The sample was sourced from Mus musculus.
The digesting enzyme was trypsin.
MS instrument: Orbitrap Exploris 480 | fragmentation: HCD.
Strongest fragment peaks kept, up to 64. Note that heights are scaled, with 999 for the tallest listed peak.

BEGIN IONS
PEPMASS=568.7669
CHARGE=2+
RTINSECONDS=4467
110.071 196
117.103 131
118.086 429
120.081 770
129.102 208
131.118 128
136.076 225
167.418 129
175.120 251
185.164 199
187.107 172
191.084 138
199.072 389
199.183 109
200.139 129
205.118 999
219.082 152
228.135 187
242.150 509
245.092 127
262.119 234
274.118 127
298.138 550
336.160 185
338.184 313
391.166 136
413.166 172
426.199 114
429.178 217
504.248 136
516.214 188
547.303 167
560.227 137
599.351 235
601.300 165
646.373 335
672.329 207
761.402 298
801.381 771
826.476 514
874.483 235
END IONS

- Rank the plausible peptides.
  IQFDPAEMSV (0.99)

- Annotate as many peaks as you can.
  118.086 [y1] | 120.081 [Imm-F] | 187.107 [y2-18] | 205.118 [y2] | 242.150 [b2] | 298.138 [internal PAE] | 336.160 [y3] | 413.166 [internal DPAE] | 429.178 [internal PAEM] | 504.248 [b4] | 516.214 [internal PAEMS] | 601.300 [b5] | 672.329 [b6] | 801.381 [b7]

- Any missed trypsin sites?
  No, none.